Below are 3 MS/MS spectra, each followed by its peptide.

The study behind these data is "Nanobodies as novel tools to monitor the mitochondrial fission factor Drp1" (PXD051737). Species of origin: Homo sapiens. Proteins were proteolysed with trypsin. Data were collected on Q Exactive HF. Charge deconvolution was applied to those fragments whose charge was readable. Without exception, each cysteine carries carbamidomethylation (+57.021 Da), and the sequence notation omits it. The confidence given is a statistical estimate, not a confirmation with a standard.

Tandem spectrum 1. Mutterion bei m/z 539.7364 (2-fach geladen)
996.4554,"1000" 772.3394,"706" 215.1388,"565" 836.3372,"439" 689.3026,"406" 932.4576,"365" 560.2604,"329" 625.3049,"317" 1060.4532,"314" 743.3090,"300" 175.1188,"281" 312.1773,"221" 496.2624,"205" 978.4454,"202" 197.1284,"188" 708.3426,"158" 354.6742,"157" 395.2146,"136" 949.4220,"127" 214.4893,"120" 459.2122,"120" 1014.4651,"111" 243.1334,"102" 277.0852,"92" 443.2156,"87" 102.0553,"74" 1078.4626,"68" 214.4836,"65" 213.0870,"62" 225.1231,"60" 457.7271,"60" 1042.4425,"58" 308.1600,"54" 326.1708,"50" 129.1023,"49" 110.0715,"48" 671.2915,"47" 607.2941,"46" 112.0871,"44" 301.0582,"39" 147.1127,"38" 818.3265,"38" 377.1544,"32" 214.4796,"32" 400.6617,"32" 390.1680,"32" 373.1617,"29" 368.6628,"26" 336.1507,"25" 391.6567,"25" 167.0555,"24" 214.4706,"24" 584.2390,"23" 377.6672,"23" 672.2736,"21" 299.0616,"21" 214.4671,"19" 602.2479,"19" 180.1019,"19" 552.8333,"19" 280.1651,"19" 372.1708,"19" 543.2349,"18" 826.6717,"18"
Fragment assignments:
175.12: y1
312.18: y2
459.21: y3
560.26: y4
689.30: y5
836.34: y6
949.42: y7
243.13: b2
390.17: b3
395.21: y3-64
496.26: y4-64
543.23: y4-17
625.30: y5-64
671.29: y5-18
672.27: y5-17
336.15: y5-18^2
772.34: y6-64
818.33: y6-18
225.12: b2-18
326.17: b3-64
602.25: b5-18
102.06: a1
215.14: a2
1078.46: precursor
110.07: H immonium
112.09: R-17 immonium
Interpretation: ELM(ox)ETM(ox)HR (99%)

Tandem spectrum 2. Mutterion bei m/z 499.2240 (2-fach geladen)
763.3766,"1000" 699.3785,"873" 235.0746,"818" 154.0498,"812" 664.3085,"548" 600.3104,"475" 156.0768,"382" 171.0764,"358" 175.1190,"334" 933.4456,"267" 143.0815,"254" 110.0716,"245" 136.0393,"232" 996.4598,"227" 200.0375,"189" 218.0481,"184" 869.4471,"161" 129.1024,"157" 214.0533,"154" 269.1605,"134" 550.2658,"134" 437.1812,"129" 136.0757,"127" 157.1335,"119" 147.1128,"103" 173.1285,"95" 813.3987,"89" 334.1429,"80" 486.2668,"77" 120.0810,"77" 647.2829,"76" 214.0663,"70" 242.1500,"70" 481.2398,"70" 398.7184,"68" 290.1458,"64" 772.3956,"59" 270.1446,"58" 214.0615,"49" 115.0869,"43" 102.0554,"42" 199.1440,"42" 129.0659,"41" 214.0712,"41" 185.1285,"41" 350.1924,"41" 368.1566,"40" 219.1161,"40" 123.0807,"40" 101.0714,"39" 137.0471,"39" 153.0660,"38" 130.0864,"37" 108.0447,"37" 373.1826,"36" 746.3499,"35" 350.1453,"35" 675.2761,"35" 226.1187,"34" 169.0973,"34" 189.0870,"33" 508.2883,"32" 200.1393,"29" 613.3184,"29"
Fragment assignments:
175.12: y1
290.15: y2
437.18: y3
550.27: y4
664.31: y5
763.38: y6
235.07: b2
334.14: b3
486.27: y4-64
600.31: y5-64
647.28: y5-17
699.38: y6-64
746.35: y6-17
373.18: y6-18^2
171.08: b2-64
270.14: b3-64
Interpretation: SM(ox)VNLM(ox)DR (99%)

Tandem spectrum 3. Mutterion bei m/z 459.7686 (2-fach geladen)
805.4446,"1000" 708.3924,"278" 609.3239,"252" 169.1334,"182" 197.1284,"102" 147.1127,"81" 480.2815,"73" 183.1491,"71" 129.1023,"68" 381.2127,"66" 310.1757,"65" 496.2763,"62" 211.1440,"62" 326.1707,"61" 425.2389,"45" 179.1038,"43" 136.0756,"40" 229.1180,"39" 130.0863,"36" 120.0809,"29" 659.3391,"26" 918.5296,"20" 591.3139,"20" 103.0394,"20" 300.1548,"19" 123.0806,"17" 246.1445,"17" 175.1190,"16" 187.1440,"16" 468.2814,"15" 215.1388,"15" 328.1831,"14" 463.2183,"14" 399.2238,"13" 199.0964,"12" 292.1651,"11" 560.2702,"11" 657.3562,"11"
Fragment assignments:
147.11: y1
310.18: y2
381.21: y3
480.28: y4
609.32: y5
708.39: y6
805.44: y7
211.14: b2
129.10: y1-18
130.09: y1-17
292.17: y2-18
591.31: y5-18
183.15: a2
918.53: precursor
169.13: int(PV-28)
197.13: int(PV)
229.12: int(VE)
300.15: int(EVA)
326.17: int(PVE)
399.22: int(VEVA)
425.24: int(PVEV)
463.22: int(EVAY)
496.28: int(PVEVA)
659.34: int(PVEVAY)
136.08: Y immonium
Interpretation: LPVEVAYK (90%) / LPVDIAYK (5%)
More than one sequence is compatible with the scan.